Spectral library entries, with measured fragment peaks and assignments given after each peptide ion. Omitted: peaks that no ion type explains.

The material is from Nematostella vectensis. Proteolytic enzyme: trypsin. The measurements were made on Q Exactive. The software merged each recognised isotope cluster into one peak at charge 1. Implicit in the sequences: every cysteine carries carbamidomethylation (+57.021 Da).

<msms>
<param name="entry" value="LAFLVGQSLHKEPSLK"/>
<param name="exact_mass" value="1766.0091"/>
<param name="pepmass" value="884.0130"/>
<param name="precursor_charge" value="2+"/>
<m_z>129.10 147.11 157.13 185.13 233.16 260.20 261.16 332.20 426.27 431.27 444.28 544.35 555.32 573.32 612.34 701.42 838.48 951.56 1038.60 1066.61 1166.67 1194.70 1223.68 1305.73 1322.74 1435.83 1582.90 1620.93 1653.93 1767.02</m_z>
<ab>1.5 1.3 1.3 3.3 1.5 1.8 2.4 19.5 1.2 3.0 24.8 3.0 1.5 2.7 2.3 4.2 5.8 1.2 5.6 1.2 2.2 3.6 23.8 3.3 25.8 7.5 9.9 2.3 2.8 100.0</ab>
<ion>"y1-H2O" "y1" "a2" "b2" "int FL-CO" "y2" "int FL" "b3" "y4-H2O" "int AFLV" "y4" "b5" "y5-H2O" "y5" "y11++" "y6" "y7" "y8" "y9" "b10" "y10" "b11" "y11" "b12-H2O" "y12" "y13" "y14" "b15" "y15" "prec"</ion>
</msms>
Probability correct: 99%